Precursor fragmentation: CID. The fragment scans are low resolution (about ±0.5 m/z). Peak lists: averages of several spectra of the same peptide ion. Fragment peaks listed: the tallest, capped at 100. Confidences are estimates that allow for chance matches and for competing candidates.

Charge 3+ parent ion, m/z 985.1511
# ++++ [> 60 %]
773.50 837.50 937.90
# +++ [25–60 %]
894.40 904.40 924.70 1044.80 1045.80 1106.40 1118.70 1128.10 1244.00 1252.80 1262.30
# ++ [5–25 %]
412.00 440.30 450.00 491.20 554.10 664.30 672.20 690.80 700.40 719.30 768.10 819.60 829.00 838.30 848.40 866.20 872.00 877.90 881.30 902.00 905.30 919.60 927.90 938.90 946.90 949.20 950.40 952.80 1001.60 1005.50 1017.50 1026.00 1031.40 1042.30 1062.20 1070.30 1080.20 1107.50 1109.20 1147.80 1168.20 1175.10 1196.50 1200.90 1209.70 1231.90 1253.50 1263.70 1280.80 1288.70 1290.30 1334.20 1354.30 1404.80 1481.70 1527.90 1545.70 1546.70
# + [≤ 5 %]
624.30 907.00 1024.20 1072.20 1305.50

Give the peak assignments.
[(450.00, "y4+"), (700.40, "y6+"), (904.40, "y8+"), (1005.50, "y9+"), (1106.40, "y10+"), (1545.70, "y14+"), (773.50, "y14++"), (837.50, "y15++"), (894.40, "y16++"), (937.90, "y17++"), (1044.80, "y19++"), (1231.90, "y22++"), (1288.70, "y23++"), (491.20, "b4+"), (719.30, "b6+"), (924.70, "b16++"), (1026.00, "b18++"), (1252.80, "b22++"), (848.40, "b7-H2O+"), (905.30, "y8+ isotope"), (1107.50, "y10+ isotope"), (1546.70, "y14+ isotope")]

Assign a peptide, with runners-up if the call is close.
VDYLDLFLTSLKPENVTTGM(ox)YSDTSK, near certain, 99%

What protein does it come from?
Elongator complex protein 1 (elp1, O59704), residues 727 to 752.

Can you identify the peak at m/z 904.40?
The ion observed at m/z 904.40 is y8+. It represents the last 8 residues (GMYSDTSK), charge 1+.

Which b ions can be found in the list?
b4, b6, b16, b18 and b22.